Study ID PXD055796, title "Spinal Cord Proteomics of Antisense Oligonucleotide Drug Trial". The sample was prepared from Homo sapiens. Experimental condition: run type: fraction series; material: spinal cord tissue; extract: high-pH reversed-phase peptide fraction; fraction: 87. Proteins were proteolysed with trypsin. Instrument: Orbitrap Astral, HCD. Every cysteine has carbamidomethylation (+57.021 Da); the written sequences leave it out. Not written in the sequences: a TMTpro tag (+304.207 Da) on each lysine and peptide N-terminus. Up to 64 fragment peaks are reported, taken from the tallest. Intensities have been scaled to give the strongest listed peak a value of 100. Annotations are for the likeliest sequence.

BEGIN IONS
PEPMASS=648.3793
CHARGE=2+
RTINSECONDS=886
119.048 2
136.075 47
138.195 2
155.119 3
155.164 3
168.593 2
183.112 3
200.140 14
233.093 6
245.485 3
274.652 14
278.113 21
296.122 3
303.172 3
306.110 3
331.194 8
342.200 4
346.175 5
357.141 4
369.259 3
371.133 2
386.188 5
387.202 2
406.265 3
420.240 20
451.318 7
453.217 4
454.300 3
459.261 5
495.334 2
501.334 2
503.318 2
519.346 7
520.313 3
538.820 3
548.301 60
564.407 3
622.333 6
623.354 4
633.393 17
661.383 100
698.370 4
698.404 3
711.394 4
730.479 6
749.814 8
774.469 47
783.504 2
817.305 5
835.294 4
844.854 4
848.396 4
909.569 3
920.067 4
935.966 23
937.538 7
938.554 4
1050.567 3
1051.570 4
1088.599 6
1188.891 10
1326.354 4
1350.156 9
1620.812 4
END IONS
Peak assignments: b1 +D at 420.24, b2 +Q at 548.30, b3 +L at 661.38, b4 +I at 774.47, b5 +Y at 937.54, b6 +N at 1051.57, y3-NH3 at 342.20, a3 at 633.39, int. YN at 278.11, imm Y at 136.08
Possible identities:
1. DQLIYNLL | 95%
Mods: only the fixed ones
Chemical formula: C54[13C]7H99N11[15N]2O17
Theoretical neutral mass: 1294.7457 Da
Precursor error: -1.3 ppm
Backbone bonds with an ion: 6 of 7
Source protein: L-lactate dehydrogenase A chain (LDHA, P00338)
Location: 6-13
Neutral mass: 1294.744 Da
Cleavage: one end was not made by the enzyme
Stretches of unproven order: none